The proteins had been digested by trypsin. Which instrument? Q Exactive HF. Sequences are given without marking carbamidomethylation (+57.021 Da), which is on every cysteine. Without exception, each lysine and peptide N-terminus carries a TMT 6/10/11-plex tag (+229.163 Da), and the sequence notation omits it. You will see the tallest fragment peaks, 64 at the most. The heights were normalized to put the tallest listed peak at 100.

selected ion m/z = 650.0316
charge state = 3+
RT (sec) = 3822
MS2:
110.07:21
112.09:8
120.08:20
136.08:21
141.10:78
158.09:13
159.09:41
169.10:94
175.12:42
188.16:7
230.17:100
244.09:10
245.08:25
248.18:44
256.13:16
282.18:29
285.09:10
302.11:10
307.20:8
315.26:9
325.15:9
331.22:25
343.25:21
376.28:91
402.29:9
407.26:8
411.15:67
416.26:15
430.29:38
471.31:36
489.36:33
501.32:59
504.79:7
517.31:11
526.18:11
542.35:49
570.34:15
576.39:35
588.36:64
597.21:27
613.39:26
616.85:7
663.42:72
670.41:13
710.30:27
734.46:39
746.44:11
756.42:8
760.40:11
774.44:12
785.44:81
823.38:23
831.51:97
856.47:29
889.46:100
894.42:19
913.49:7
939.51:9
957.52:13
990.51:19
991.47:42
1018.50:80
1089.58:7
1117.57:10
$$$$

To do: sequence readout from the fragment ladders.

Given a precursor m/z of 650.0316 and a charge of 3+, the neutral mass equals 1947.073 Da.

In the y series, reading runs from the C-terminus and begins at water plus a proton (19.018):
y1 376.28: +357.26 = K(+229.16)
y2 489.36: +113.08 = L/I
y3 576.39: +87.03 = S
y4 663.42: +87.03 = S
y5 734.46: +71.04 = A
y6 831.51: +97.05 = P
From the end of the y ladder to the whole peptide (MH+): 1116.57 = a gap (residues unknown)

In the b series, reading runs from the N-terminus and begins at a proton (1.007):
b1 331.22: +330.21 = T with the terminal +229.16
b2 430.29: +99.07 = V
b3 501.32: +71.03 = A
b4 588.36: +87.04 = S
b5 774.44: +186.08 = W
b6 889.46: +115.02 = D
b7 1018.50: +129.04 = E
b8 1117.57: +99.07 = V

Record: peptide TVASWDEVPASSLK, matched; mass 1947.072 Da, calculated. The steps do not tell L from I, so the letters chosen there are not shown by the ladders.

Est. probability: 99%
Peak labels: y1 = 376.28, y2 = 489.36, y3 = 576.39, y4 = 663.42, y5 = 734.46, y6 = 831.51, y6(2+) = 416.26, b1 = 331.22, b2 = 430.29, b3 = 501.32, b4 = 588.36, b5 = 774.44, b6 = 889.46, b7 = 1018.50, b8 = 1117.57, y6-H2O(2+) = 407.26, b4-H2O = 570.34, b5-H2O = 756.42, a2 = 402.29, a5 = 746.44, a7 = 990.51, a8 = 1089.58, PA-CO internal = 141.10, PA internal = 169.10, DE internal = 245.08, PAS internal = 256.13, WD internal = 302.11, W immonium = 159.09, whole tag = 230.17